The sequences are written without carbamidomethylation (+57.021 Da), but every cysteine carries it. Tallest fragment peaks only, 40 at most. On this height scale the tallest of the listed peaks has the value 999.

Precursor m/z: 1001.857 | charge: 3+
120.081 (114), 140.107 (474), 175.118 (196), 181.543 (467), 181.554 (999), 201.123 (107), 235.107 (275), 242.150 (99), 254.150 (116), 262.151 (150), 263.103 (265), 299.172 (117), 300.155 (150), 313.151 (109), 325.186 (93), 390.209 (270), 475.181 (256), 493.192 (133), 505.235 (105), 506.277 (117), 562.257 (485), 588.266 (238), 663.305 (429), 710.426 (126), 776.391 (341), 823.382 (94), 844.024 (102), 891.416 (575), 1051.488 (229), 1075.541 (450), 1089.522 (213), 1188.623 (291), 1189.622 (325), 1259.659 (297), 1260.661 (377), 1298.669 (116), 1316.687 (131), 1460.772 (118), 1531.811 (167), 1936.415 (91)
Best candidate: DFETIGQNK[Propionyl]LIGTATVALK[Propionyl]DLTGDQSR
Confidence: highly likely, 90%
Other contenders: none
Chemical formula: C130H215N35O46 | Theoretical neutral mass: 3002.5560 Da | Source protein: Myoferlin (MYOF, Q9NZM1) | Residues: 71-97 | Species: Homo sapiens | Neutral mass: 3002.549 Da | Order not fixed by the main ion series: D1-F2, E3-T4, I5-G6, Q7-K9, L10-V16, L21-T22
Fragment matches:
175.12,y1
262.15,y2
390.21,y3
505.24,y4
562.26,y5
776.39,y7
891.42,y8
1075.54,y9
1188.62,y10
1259.66,y11
263.10,b2
493.19,b4
663.31,b6
1089.52,b9
475.18,b4-H2O
588.27,b5-H2O
1298.67,b11-NH3
235.11,a2
201.12,int(TV)
299.17,int(NK[Propionyl])
300.16,int(K[Propionyl]D)
120.08,Imm-F
1189.62,y10 isotope
1260.66,y11 isotope

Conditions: Species in the dataset: Escherichia coli and Homo sapiens. Sample conditions: strain: A549; material: cells; treatment: 4% formaldehyde fixation; dose: 1 mM labeling reagent; time: 30 min labeling; medium: Ham's F-12K with 10% FBS. Enzyme: trypsin. The measurements used Orbitrap Eclipse as the mass spectrometer and HCD for fragmentation.